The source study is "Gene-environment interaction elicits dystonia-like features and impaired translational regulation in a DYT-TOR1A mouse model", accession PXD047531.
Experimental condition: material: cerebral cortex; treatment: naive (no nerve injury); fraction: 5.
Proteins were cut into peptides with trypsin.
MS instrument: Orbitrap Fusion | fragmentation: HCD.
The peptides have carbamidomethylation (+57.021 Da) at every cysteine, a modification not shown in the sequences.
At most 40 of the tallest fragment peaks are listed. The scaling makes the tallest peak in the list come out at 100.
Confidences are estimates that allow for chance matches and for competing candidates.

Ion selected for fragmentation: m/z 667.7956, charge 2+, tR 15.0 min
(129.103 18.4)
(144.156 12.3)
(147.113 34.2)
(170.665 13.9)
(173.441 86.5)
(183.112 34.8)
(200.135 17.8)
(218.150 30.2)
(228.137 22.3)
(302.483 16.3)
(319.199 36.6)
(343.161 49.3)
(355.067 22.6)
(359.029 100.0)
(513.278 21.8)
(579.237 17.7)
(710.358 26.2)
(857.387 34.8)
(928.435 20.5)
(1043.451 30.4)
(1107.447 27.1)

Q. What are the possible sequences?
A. INDAM[Oxidation]NM[Oxidation]GHTAK
Certainty: 99%

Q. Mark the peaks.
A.
ion	m/z
b3	343.161
y3	319.199
y8-CH4SO	857.387
y1	147.113
y10-CH4SO	1043.451
y2	218.150
y10	1107.447
y7-CH4SO	710.358
b2	228.137
y5	513.278
y9-CH4SO	928.435
y1-H2O	129.103

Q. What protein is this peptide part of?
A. Ubiquinone biosynthesis protein COQ9, mitochondrial (Coq9, Q8K1Z0), residues 272 to 283.

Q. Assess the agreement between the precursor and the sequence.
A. m/z (calc) = 667.7950; error = +0.9 ppm.

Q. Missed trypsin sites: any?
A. It has none.